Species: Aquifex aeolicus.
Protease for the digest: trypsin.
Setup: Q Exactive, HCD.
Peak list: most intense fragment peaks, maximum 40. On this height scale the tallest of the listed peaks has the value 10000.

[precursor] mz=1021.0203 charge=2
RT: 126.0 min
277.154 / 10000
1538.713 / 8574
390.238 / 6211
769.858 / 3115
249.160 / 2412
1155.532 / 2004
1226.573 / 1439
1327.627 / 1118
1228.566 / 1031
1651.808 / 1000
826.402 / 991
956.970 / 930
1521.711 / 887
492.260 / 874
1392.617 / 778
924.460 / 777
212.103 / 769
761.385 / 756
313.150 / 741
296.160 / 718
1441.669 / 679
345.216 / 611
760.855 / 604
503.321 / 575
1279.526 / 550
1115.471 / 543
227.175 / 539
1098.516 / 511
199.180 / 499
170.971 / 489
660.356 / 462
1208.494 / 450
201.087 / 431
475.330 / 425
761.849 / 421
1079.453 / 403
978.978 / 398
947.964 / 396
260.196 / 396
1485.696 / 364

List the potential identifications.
{"YLILPNTAGC[Propionamide]YTAEEAIK": 0.90}

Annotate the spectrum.
199.180: int. LI-28; 201.087: int. AE; 212.103: int. PN; 227.175: int. LI; 249.160: a2; 260.196: y2; 277.154: b2; 313.150: int. PNT; 390.238: b3; 475.330: a4; 503.321: b4; 660.356: y6; 760.855: y14-18^2+; 769.858: y14^2+; 826.402: y15^2+; 924.460: y8; 1098.516: y9; 1155.532: y10; 1226.573: y11; 1327.627: y12; 1441.669: y13; 1538.713: y14; 1651.808: y15

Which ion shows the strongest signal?
What appears at m/z 277.154 is b2, namely the first 2 residues (YL), charge 1+.

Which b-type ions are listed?
b2, b3 and b4.